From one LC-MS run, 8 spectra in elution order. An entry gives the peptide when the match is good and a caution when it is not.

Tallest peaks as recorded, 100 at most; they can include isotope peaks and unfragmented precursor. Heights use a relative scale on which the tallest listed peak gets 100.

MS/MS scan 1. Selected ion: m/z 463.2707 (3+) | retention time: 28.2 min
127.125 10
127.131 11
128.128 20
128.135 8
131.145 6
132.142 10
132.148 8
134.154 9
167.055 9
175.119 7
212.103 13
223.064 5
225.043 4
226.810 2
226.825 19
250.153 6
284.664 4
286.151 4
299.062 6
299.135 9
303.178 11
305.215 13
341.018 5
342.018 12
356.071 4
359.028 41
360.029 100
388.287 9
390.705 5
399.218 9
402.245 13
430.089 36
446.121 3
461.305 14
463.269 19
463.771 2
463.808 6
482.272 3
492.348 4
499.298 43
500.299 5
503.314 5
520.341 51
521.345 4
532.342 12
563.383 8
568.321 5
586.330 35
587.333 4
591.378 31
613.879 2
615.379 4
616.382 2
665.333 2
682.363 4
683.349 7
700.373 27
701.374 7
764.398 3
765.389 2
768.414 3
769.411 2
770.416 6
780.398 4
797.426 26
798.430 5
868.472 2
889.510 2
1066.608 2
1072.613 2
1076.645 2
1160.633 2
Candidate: SK[TMTpro]APNSPVAGR - 99%
Modifications: a TMTpro tag on K2
Elemental formula: C53[13C]7H103N17[15N]2O18
Fragment assignments: 175.12: y1, 303.18: y3, 402.25: y4, 499.30: y5, 250.15: y5++, 586.33: y6, 700.37: y7, 797.43: y8, 399.22: y8++, 520.34: b2, 591.38: b3, 889.51: b6, 286.15: y3-NH3, 482.27: y5-NH3, 568.32: y6-H2O, 284.66: y6-H2O++, 682.36: y7-H2O, 683.35: y7-NH3, 780.40: y8-NH3, 390.71: y8-NH3++, 503.31: b2-NH3, 492.35: a2, 563.38: a3, 463.27: precursor+++, 212.10: PN internal, 299.14: PNS internal, 305.22: cleaved tag, 127.13: reporter, 127.13: reporter, 128.13: reporter, 128.14: reporter, 131.15: reporter, 132.14: reporter, 132.15: reporter, 134.15: reporter, 500.30: y5 isotope, 521.35: b2 isotope, 587.33: y6 isotope, 701.37: y7 isotope, 798.43: y8 isotope

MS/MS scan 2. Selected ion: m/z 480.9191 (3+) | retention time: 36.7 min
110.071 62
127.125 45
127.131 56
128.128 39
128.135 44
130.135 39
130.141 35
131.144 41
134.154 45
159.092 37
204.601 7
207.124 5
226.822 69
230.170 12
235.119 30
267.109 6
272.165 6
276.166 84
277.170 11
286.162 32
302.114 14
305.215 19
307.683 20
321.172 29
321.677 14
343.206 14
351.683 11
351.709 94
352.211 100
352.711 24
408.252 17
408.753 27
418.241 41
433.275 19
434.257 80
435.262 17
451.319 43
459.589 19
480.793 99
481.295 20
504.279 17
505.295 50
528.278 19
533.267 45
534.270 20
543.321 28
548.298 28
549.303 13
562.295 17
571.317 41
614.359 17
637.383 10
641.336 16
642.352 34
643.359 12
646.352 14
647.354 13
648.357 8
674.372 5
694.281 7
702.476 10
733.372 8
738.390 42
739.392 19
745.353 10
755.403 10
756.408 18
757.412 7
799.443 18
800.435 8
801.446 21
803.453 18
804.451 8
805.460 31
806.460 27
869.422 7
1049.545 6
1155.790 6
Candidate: [TMTpro]-EHMPHIDTR as its M+1 isotope - 99%
Modifications: a TMTpro tag on the N-terminus
Elemental formula: C55[13C]7H99N17[15N]2O18S
Fragment assignments: 276.17: y2, 504.28: y4, 641.34: y5, 321.17: y5++, 738.39: y6, 434.26: b1, 571.32: b2, 286.16: b2++, 351.68: b3++, 1049.55: b6, 543.32: a2, 110.07: imm. H, 305.22: cleaved tag, 127.13: reporter, 127.13: reporter, 128.13: reporter, 128.14: reporter, 130.14: reporter, 130.14: reporter, 131.14: reporter, 134.15: reporter, 277.17: y2 isotope, 435.26: b1 isotope, 739.39: y6 isotope

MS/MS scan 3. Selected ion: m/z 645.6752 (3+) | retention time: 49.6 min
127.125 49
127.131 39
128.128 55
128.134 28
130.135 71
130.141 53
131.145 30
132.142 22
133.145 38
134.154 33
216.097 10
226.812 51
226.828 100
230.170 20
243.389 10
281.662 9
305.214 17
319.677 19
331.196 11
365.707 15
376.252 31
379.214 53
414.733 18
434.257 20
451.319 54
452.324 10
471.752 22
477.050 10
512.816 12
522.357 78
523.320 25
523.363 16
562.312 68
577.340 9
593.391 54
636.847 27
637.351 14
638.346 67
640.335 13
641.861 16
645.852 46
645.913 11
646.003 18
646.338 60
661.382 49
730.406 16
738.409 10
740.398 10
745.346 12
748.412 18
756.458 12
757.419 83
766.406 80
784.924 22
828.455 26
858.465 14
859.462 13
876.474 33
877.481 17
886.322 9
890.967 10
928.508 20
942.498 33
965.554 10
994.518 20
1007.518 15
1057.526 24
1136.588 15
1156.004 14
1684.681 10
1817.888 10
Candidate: [TMTpro]-EQVSQMN[Deamidated]GYAAK[TMTpro] - 90%
Modifications: a TMTpro tag on the N-terminus, deamidation on N7 and a TMTpro tag on K12
Elemental formula: C71[13C]14H137N17[15N]4O27S
Fragment assignments: 451.32: y1, 522.36: y2, 593.39: y3, 756.46: y4, 928.51: y6, 434.26: b1, 562.31: b2, 661.38: b3, 748.41: b4, 876.47: b5, 1007.52: b6, 730.41: b4-H2O, 858.47: b5-H2O, 305.21: cleaved tag, 127.13: reporter, 127.13: reporter, 128.13: reporter, 128.13: reporter, 130.14: reporter, 130.14: reporter, 131.15: reporter, 132.14: reporter, 133.15: reporter, 134.15: reporter, 452.32: y1 isotope, 523.36: y2 isotope, 859.46: b5-H2O isotope, 877.48: b5 isotope

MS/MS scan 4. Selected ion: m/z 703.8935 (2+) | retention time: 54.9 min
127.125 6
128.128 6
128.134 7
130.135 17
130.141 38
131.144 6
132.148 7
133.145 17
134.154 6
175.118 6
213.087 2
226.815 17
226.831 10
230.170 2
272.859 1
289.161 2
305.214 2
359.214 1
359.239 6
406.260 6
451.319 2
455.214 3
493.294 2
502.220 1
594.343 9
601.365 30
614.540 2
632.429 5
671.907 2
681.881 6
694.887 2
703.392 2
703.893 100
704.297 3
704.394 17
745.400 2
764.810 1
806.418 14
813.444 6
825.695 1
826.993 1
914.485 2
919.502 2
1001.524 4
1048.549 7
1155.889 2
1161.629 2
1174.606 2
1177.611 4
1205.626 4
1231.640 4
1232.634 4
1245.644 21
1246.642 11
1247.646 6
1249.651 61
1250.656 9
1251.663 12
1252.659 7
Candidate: [TMTpro]-TSTPDLELAR - 99%
Modifications: a TMTpro tag on the N-terminus
Elemental formula: C54[13C]7H104N14[15N]2O21
Fragment assignments: 175.12: y1, 359.24: y3, 601.37: y5, 813.44: y7, 914.49: y8, 1001.52: y9, 406.26: b1, 493.29: b2, 594.34: b3, 806.42: b5, 919.50: b6, 1048.55: b7, 1161.63: b8, 694.89: precursor-H2O++, 703.89: precursor++, 455.21: PDLE internal, 305.21: cleaved tag, 127.13: reporter, 128.13: reporter, 128.13: reporter, 130.14: reporter, 130.14: reporter, 131.14: reporter, 132.15: reporter, 133.15: reporter, 134.15: reporter, 704.39: precursor++ isotope

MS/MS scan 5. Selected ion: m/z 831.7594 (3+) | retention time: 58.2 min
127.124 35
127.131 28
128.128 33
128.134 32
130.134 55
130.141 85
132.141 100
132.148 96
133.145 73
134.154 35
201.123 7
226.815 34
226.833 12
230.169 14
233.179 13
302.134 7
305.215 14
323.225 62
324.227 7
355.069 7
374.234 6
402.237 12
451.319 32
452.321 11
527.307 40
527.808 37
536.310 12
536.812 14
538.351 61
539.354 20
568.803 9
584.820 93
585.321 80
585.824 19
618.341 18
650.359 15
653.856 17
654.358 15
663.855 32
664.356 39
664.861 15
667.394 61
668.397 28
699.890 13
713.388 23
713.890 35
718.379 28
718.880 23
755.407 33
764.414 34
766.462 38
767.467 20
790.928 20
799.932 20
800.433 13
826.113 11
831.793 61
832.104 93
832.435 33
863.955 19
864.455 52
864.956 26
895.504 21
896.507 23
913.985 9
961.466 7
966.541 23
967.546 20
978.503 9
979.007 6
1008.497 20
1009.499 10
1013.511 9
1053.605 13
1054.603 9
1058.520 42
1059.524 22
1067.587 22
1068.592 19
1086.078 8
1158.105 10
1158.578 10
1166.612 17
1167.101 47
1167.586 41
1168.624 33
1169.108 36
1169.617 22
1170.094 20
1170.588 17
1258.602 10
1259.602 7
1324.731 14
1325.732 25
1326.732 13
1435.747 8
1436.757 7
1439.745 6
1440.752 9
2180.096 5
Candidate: [TMTpro]-NRIDEFGVAEPSISQQ[Deamidated]GANR - 35%; [TMTpro]-NRIDEFGVAEPSISQ[Deamidated]QGANR - 25%; anything else - 40%
Fragment assignments for the leading candidate: 961.47: y9, 1058.52: y10, 1258.60: y12, 402.24: b4++, 568.80: b7++, 618.34: b8++, 653.86: b9++, 1435.75: b10, 718.38: b10++, 305.22: cleaved tag, 127.12: reporter, 127.13: reporter, 128.13: reporter, 128.13: reporter, 130.13: reporter, 130.14: reporter, 132.14: reporter, 132.15: reporter, 133.15: reporter, 134.15: reporter, 654.36: b9++ isotope, 718.88: b10++ isotope, 1059.52: y10 isotope, 1259.60: y12 isotope, 1436.76: b10 isotope

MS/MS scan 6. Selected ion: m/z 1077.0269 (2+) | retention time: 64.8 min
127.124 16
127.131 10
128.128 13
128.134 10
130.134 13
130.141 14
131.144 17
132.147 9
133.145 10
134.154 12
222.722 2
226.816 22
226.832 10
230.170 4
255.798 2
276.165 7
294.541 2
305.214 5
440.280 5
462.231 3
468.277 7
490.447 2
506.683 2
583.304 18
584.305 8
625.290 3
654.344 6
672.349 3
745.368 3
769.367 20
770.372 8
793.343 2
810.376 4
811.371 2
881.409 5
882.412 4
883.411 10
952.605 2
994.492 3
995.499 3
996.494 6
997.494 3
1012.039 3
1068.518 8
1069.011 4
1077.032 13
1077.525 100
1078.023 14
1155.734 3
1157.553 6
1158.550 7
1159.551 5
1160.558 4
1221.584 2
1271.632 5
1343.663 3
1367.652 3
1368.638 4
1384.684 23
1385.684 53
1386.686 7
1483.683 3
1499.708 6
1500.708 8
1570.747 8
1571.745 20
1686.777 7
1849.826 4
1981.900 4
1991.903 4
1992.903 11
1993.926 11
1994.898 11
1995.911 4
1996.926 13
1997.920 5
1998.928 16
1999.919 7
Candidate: [TMTpro]-YDAN[Deamidated]NIYLAANYGETR - 99%
Modifications: a TMTpro tag on the N-terminus and deamidation on N4
Elemental formula: C89[13C]7H142N22[15N]2O32
Fragment assignments: 276.17: y2, 462.23: y4, 625.29: y5, 810.38: y7, 881.41: y8, 994.49: y9, 1157.55: y10, 1384.68: y12, 1499.71: y13, 1570.75: y14, 468.28: b1, 583.30: b2, 654.34: b3, 769.37: b4, 883.41: b5, 996.49: b6, 793.34: y7-NH3, 1367.65: y12-NH3, 440.28: a1, 1068.52: precursor-NH3++, 1077.03: precursor++, 305.21: cleaved tag, 127.12: reporter, 127.13: reporter, 128.13: reporter, 128.13: reporter, 130.13: reporter, 130.14: reporter, 131.14: reporter, 132.15: reporter, 133.15: reporter, 134.15: reporter, 584.31: b2 isotope, 770.37: b4 isotope, 882.41: y8 isotope, 995.50: y9 isotope, 997.49: b6 isotope, 1069.01: precursor-NH3++ isotope, 1158.55: y10 isotope, 1159.55: y10 2nd isotope, 1160.56: y10 3rd isotope, 1500.71: y13 isotope

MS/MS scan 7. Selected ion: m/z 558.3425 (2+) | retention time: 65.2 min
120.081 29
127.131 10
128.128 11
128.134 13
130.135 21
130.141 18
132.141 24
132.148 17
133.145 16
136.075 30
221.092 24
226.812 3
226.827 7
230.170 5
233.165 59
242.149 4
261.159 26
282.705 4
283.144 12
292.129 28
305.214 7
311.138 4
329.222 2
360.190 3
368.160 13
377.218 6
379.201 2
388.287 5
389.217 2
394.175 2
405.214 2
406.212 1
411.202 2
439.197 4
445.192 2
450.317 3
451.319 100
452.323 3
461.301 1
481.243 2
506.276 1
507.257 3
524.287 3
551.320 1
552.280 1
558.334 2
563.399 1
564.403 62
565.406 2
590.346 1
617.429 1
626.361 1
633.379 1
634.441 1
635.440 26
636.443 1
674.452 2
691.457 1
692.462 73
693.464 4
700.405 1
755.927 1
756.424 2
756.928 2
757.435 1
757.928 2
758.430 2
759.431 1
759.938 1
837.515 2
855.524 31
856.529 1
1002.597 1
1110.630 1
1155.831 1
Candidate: LFYGALK[TMTpro] - 99%
Modifications: a TMTpro tag on K7
Elemental formula: C49[13C]7H87N9[15N]2O12
Fragment assignments: 451.32: y1, 564.40: y2, 635.44: y3, 692.46: y4, 855.52: y5, 1002.60: y6, 261.16: b2, 481.24: b4, 552.28: b5, 617.43: y3-H2O, 674.45: y4-H2O, 406.21: b3-H2O, 233.17: a2, 524.29: a5, 221.09: YG internal, 242.15: GAL internal, 283.14: FY-CO internal, 292.13: YGA internal, 311.14: FY internal, 368.16: FYG internal, 405.21: YGAL internal, 439.20: FYGA internal, 120.08: imm. F, 136.08: imm. Y, 305.21: cleaved tag, 127.13: reporter, 128.13: reporter, 128.13: reporter, 130.14: reporter, 130.14: reporter, 132.14: reporter, 132.15: reporter, 133.15: reporter, 452.32: y1 isotope, 565.41: y2 isotope, 636.44: y3 isotope, 693.46: y4 isotope, 856.53: y5 isotope

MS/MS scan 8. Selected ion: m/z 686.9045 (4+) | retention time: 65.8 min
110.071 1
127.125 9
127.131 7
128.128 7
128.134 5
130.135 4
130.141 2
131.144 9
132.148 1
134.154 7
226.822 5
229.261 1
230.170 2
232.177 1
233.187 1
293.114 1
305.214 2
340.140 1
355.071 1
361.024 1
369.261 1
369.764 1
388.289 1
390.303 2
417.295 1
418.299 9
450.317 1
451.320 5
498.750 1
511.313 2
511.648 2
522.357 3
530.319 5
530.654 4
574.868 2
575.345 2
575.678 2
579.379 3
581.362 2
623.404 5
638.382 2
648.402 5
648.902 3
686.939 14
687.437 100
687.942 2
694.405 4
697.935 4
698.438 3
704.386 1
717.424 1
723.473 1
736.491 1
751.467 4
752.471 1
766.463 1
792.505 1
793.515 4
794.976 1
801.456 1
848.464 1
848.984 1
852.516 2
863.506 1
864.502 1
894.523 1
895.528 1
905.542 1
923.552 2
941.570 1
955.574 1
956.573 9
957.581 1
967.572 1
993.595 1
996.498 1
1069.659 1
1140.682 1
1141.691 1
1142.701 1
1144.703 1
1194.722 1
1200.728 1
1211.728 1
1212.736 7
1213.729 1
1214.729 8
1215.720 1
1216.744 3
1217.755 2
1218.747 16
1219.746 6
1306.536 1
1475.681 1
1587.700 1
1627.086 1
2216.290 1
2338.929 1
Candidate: [TMTpro]-K[TMTpro]PSNLFVHGYVTVN[Deamidated]GAK[TMTpro] - 99%
Modifications: a TMTpro tag on the N-terminus, a TMTpro tag on K1, deamidation on N14 and a TMTpro tag on K17
Elemental formula: C108[13C]21H205N25[15N]6O33
Fragment assignments: 451.32: y1, 522.36: y2, 579.38: y3, 694.41: y4, 894.52: y6, 993.60: y7, 369.26: b1++, 574.87: b5++, 648.40: b6++, 697.94: b7++, 766.46: b8++, 511.31: b8+++, 794.98: b9++, 530.32: b9+++, 110.07: imm. H, 305.21: cleaved tag, 127.13: reporter, 127.13: reporter, 128.13: reporter, 128.13: reporter, 130.14: reporter, 130.14: reporter, 131.14: reporter, 132.15: reporter, 134.15: reporter, 369.76: b1++ isotope, 511.65: b8+++ isotope, 530.65: b9+++ isotope, 648.90: b6++ isotope, 698.44: b7++ isotope, 895.53: y6 isotope

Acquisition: Peptides were generated by digestion with trypsin. These spectra were measured on Orbitrap Fusion Lumos.